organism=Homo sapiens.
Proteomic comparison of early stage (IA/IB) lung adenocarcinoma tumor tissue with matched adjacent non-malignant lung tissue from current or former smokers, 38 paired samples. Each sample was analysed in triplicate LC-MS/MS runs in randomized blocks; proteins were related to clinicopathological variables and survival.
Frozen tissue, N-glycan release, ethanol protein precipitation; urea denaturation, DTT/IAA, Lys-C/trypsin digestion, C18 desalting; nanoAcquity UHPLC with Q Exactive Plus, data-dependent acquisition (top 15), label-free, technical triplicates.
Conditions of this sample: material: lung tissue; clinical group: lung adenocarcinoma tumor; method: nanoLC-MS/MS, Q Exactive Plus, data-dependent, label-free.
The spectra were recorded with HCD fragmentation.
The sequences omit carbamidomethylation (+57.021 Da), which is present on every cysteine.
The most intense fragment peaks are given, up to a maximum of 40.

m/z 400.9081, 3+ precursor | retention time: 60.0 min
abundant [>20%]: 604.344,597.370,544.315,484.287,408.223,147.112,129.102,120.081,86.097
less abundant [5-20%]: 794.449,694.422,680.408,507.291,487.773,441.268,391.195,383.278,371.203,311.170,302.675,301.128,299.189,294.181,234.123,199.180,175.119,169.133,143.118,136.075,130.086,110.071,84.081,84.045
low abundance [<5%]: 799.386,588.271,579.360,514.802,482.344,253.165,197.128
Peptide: ILRVDPVNFK
Estimated confidence: near certain
Modifications: none
Chemical formula: C56H93N15O14
Calculated monoisotopic mass: 1199.7026 Da
Share of listed intensity explained: 84%
Backbone bonds with an ion: 9 of 9
Source protein: Hemoglobin subunit zeta (HBZ, P02008)
Species: Homo sapiens
Order not fixed by the main ion series: none
Fragment ions:
- y1, 147.112
- y2, 294.181
- y3, 408.223
- y4, 507.291
- y5, 604.344
- y5 2+, 302.675
- y8 2+, 487.773
- y9 2+, 544.315
- b3, 383.278
- b4, 482.344
- b5, 597.370
- b5 2+, 299.189
- b6, 694.422
- y1-H2O, 129.102
- y1-NH3, 130.086
- y3-NH3, 391.195
- b5-H2O, 579.360
- a2, 199.180
- int(PV-CO), 169.133
- int(PV), 197.128
- int(PVN), 311.170
- int(RVD), 371.203
- int(LRVD), 484.287
- immonium K-NH3, 84.081
- immonium L/I, 86.097
- immonium F, 120.081